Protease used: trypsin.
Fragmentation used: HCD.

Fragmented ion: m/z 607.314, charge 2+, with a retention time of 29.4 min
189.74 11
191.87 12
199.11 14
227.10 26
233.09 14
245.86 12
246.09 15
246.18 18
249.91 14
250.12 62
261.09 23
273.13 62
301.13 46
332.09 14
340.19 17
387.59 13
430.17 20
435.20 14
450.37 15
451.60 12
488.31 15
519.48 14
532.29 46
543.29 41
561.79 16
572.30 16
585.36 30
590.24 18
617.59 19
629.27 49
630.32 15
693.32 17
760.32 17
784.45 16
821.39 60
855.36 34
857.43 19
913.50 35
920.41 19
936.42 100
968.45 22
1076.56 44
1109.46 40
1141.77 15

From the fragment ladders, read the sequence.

With m/z 607.314 and charge 2+, the precursor has a neutral mass of 1212.613 Da.

y ladder, starting at 19.018 for water plus a proton, read from the C-terminus:
y2 246.18: +227.16 = a mass that would fit K + V
y4 488.31: +242.13 = a mass that would fit E + L/I, or K + N
y5 585.36: +97.05 = P
y7 784.45: +199.09 = a mass that would fit A + Q
y8 913.50: +129.05 = E
y9 1076.56: +163.06 = Y
Remainder from the last y ion to MH+: 137.06 = H

The b series goes from the N-terminus, and its starting value is a proton (1.007):
b2 301.13: +300.12 = a mass that would fit H + Y, or N + W
b3 430.17: +129.04 = E
b5 629.27: +199.10 = a mass that would fit A + Q
b7 855.36: +226.09 = a mass that would fit E + P
b8 968.45: +113.09 = L/I
Whole peptide (MH+, less water) minus the last b ion: 227.16 = a mass that would fit K + V

The complement of y 488.31 lies 129.04 from b 855.36: E

That gives HYE<gap 199.10>PEL<gap 227.16>; these steps do not settle the rest. Leu and Ile weigh the same, so both are written L.

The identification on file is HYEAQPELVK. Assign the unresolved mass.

AQ accounts for the 199.10 gap (calc. 199.096).
VK accounts for the 227.16 gap (calc. 227.163).
Whole peptide: calculated 1212.614 Da, measured 1212.613.

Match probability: 0.99
Fragment matches: 246.18: y2; 273.13: a2; 301.13: b2; 340.19: internal PEL; 430.17: b3; 488.31: y4; 585.36: y5; 629.27: b5; 784.45: y7; 855.36: b7; 913.50: y8; 968.45: b8; 1076.56: y9